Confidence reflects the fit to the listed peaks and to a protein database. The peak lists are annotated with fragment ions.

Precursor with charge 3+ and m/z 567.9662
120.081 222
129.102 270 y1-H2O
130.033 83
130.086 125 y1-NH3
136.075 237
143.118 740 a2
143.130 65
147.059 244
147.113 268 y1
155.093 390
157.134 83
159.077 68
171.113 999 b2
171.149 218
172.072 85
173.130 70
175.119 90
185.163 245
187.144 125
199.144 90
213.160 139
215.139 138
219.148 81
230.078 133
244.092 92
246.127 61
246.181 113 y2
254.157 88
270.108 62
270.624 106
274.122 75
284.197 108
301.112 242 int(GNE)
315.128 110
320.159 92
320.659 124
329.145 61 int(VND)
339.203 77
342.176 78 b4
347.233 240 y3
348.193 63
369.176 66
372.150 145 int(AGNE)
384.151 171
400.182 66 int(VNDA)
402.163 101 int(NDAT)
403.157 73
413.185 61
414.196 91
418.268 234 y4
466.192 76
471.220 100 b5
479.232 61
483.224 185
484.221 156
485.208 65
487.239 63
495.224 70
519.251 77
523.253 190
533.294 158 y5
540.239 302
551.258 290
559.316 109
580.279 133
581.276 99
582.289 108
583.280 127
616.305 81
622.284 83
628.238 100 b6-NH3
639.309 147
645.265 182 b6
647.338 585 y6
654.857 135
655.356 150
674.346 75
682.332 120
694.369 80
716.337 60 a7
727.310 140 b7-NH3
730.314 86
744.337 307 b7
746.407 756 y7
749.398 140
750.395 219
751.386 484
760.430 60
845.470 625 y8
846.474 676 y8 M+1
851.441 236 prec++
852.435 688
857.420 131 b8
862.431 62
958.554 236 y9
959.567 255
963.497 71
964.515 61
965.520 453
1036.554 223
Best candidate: VAGNEC[Propionamide]VIVVNDATVK
Chance of being right: 90%
Modifications: propionamide on C6
Elemental formula: C72H124N20O25S
Mass error: +0.0 ppm
Intensity explained: 44%
Bond coverage: 13 of 15
Protein: Propionyl CoA carboxylase beta subunit (lpg1827, Q5ZUH1)
Residues: 98-113
Protein's organism: Legionella pneumophila
Order not fixed by the main ion series: V1-A2, G3-N4

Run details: Organisms in this study: Legionella pneumophila subsp. pneumophila and Legionella pneumophila subsp. pneumophila str. Philadelphia 1. Experimental condition: strain: Philadelphia 1 (ATCC 33152); extract: StrepXT affinity purification, SDS-PAGE gel band. Proteolytic enzyme: trypsin. For these measurements the instrument was Orbitrap Exploris 240.